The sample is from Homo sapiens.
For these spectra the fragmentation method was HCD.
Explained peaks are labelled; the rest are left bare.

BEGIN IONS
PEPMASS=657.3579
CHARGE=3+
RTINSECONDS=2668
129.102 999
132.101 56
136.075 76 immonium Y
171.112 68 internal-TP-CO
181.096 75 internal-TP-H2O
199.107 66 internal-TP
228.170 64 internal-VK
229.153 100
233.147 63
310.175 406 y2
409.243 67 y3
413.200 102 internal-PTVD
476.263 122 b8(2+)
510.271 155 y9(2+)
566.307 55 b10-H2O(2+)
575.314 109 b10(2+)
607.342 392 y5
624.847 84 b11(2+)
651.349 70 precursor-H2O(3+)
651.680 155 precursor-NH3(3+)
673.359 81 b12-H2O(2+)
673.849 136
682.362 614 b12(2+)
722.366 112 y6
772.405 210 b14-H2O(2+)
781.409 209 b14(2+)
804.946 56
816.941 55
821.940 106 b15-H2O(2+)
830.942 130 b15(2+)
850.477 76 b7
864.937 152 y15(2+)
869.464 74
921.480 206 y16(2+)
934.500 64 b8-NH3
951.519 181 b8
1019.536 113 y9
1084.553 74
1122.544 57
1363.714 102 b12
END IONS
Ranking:
- KLERPPETPTVDPTVKY	99%
Elemental formula: C89H144N22O28
Calculated mass: 1969.0520 Da
Error: -0.1 ppm
Matched intensity: 73%
Bond coverage: 9 of 16
Stretches of unproven order: E3-E7, P9-T10, P13-T14, K16-Y17